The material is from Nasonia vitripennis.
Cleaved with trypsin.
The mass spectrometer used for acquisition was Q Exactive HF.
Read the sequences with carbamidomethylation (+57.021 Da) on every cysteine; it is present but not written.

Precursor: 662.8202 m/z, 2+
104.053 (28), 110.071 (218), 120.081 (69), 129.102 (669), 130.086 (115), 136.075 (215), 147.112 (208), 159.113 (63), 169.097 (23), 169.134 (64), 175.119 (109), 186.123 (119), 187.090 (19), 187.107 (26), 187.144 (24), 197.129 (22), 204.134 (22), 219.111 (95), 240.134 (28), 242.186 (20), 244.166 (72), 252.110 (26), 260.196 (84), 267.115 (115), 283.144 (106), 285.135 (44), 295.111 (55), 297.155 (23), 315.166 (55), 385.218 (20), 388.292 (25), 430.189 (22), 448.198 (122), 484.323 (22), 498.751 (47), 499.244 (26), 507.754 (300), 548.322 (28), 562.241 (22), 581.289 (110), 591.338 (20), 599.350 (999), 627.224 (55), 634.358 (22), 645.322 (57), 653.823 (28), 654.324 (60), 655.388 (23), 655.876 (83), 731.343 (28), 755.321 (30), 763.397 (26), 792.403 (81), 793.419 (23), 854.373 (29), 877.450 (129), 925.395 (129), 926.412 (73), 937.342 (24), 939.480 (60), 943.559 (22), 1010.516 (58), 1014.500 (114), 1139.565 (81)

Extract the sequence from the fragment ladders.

In neutral form, the 2+ precursor at m/z 662.8202 has a mass of 1323.626 Da.

The y series goes from the C-terminus, and its starting value is water plus a proton (19.018):
y1 147.112: +128.094 = K
y2 260.196: +113.084 = L/I
y3 388.292: +128.096 = K
y5 634.358: +246.066 = a gap that fits D + M (order open)
y6 763.397: +129.039 = E
y7 877.450: +114.053 = N
y8 1014.500: +137.050 = H
Taking the last y ion from MH+ leaves 310.13 = a gap that fits F + Y (order open)

From the N-terminus, the b series, with one proton (1.007) as its origin:
b ion 448.198: +447.191 = an unresolved gap
b ion 562.241: +114.043 = N
b ion 937.342: +375.101 = an unresolved gap
From the final b ion to the whole peptide (MH+ minus water): 369.28 = an unresolved gap

These steps get as far as {310.13}HNE{246.066}KLK, leaving the gaps open. Any L could be I.

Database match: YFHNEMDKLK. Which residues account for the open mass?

310.13 Da is YF, whose residues add up to 310.132.
246.066 Da is MD, whose residues add up to 246.067.
Total: 1323.628 Da calculated, 1323.626 Da from the precursor.

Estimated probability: 0.99
Peak identities:
104.053	Imm-M
110.071	Imm-H
120.081	Imm-F
129.102	y(1)-H2O
130.086	y(1)-NH3
136.075	Imm-Y
147.112	y(1)
242.186	y(2)-H2O
260.196	y(2)
283.144	a(2)
388.292	y(3)
430.189	b(3)-H2O
448.198	b(3)
498.751	y(8)-H2O 2+
499.244	y(8)-NH3 2+
507.754	y(8) 2+
562.241	b(4)
581.289	y(9) 2+
634.358	y(5)
763.397	y(6)
877.450	y(7)
937.342	b(7)
1014.500	y(8)